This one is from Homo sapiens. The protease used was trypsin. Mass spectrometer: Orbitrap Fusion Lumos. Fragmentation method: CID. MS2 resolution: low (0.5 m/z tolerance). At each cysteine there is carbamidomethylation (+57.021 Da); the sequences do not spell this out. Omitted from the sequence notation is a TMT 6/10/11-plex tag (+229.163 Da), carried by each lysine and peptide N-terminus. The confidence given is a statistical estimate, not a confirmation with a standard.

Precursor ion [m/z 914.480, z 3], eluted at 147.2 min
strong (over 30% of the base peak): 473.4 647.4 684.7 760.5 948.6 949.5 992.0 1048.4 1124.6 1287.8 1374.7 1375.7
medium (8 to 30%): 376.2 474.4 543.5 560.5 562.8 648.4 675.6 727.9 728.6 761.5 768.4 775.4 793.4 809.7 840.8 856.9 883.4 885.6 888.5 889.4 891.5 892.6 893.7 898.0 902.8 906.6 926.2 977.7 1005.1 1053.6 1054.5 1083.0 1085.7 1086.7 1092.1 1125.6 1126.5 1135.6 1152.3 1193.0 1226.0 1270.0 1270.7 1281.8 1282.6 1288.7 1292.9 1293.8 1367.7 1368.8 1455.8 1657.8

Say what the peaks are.
376.2 is y1, 473.4 is y2, 474.4 is y2 iso1, 543.5 is y8^2+, 560.5 is y3, 647.4 is y4, 648.4 is y4 iso1, 684.7 is y12^2+, 760.5 is y5, 761.5 is y5 iso1, 775.4 is b6-H2O, 793.4 is b6, 809.7 is y14^2+, 888.5 is b7-H2O or b16-H2O^2+, 891.5 is y6, 892.6 is y6 iso1, 906.6 is b7, 926.2 is b17^2+, 948.6 is y7, 949.5 is y7 iso1, 992.0 is b18^2+, 1048.4 is b19^2+, 1053.6 is b8, 1054.5 is b8 iso1, 1083.0 is b20-NH3^2+ or b20-H2O^2+, 1085.7 is y8, 1086.7 is y8 iso1, 1124.6 is b9, 1125.6 is b9 iso1, 1193.0 is y22^2+, 1270.7 is y11, 1287.8 is b10, 1288.7 is b10 iso1, 1367.7 is y12, 1374.7 is b11, 1375.7 is b11 iso1

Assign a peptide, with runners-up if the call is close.
  QSFGGSLFAYSPGGAHGMLSSPK, probability 0.99

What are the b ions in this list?
b6, b7, b8, b9, b10, b11, b17, b18 and b19.

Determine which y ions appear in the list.
y1, y2, y3, y4, y5, y6, y7, y8, y11, y12, y14 and y22.

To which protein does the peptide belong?
AT-rich interactive domain-containing protein 3A (ARID3A, Q99856), residues 352 to 374.

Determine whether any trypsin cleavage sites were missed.
None.